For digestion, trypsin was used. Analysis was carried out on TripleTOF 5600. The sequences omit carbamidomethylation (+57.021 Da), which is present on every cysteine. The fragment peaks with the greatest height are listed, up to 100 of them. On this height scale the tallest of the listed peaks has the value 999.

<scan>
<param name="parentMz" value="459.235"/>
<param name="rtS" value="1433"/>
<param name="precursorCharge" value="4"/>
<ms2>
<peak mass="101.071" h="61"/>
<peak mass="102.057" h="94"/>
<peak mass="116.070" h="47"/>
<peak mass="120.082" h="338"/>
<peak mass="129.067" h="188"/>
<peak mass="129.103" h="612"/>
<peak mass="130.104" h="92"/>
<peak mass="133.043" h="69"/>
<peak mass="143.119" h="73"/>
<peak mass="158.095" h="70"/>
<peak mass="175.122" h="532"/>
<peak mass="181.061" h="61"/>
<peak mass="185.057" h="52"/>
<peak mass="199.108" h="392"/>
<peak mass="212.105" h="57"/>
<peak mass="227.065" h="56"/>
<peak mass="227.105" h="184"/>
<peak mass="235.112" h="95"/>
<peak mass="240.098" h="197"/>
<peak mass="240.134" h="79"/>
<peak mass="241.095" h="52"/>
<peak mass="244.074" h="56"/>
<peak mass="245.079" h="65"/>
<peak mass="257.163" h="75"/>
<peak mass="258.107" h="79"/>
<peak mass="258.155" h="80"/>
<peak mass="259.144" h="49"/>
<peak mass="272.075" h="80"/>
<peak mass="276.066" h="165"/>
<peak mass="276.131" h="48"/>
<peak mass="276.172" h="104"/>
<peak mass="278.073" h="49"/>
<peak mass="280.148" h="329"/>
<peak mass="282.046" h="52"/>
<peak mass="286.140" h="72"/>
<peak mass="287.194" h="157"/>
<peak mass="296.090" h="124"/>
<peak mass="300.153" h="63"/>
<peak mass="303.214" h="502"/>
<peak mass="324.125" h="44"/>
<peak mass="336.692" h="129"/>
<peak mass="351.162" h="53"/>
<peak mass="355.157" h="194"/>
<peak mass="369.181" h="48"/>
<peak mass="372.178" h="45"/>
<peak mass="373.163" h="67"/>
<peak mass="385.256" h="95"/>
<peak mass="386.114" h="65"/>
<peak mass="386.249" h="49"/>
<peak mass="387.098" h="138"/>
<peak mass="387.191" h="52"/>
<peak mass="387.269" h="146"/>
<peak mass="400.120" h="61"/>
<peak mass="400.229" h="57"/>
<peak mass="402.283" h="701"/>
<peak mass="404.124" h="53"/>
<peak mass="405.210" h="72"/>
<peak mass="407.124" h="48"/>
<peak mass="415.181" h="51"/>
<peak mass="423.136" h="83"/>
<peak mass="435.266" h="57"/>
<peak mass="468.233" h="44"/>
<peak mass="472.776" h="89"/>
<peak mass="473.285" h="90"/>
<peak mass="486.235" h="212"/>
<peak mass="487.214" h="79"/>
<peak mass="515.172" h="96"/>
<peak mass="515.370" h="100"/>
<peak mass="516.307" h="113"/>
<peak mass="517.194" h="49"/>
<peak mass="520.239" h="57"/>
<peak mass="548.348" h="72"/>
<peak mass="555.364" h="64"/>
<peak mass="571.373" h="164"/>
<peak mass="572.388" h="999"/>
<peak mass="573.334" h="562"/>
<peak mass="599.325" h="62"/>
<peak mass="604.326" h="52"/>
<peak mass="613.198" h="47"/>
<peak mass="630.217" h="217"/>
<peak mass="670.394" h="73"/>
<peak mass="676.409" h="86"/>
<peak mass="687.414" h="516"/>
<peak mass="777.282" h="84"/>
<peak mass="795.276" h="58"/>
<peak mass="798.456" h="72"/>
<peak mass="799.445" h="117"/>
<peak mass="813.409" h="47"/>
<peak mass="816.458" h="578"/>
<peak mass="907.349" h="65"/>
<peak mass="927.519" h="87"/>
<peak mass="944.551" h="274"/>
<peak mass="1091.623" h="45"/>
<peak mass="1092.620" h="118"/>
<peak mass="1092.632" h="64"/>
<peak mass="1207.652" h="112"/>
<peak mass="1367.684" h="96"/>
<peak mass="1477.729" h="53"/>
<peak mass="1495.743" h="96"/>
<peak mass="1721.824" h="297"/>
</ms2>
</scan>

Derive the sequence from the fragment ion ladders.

The neutral mass calculated from the precursor m/z 459.235 and charge 4+ is 1832.911 Da.

Series: y; read from: C-terminus; start: water plus a proton (19.018):
y1 175.122: +156.104 = R
y2 303.214: +128.092 = K
y3 402.283: +99.069 = V
y4 515.370: +113.087 = L/I
y5 572.388: +57.018 = G
y6 687.414: +115.026 = D
y7 816.458: +129.044 = E
y8 944.551: +128.093 = K
y9 1091.623: +147.072 = F
From the last y ion to the whole peptide (MH+): 742.30 = a gap that this step does not resolve

That gives [742.30 Da]FKEDGLVKR; these steps do not settle the rest. I and L are not distinguished.

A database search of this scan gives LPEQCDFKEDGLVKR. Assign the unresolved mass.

Gap 742.30 -> LPEQC[+57.0215]D (742.296)
The whole peptide comes to 1832.909 Da, against 1832.911 measured.

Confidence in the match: 0.99
What each peak is: 101.071 (imm. Q) | 120.082 (imm. F) | 133.043 (imm. C(cam)) | 158.095 (y1-NH3) | 175.122 (y1) | 286.140 (int DGL) | 303.214 (y2) | 385.256 (y3-NH3) | 402.283 (y3) | 404.124 (int QCD) | 405.210 (int FKE) | 415.181 (int EDGL) | 423.136 (int CDF) | 472.776 (y8++) | 515.370 (y4) | 520.239 (int DFKE) | 555.364 (y5-NH3) | 572.388 (y5) | 630.217 (int PEQCD) | 670.394 (y6-NH3) | 687.414 (y6) | 798.456 (y7-H2O) | 816.458 (y7) | 927.519 (y8-NH3) | 944.551 (y8) | 1091.623 (y9)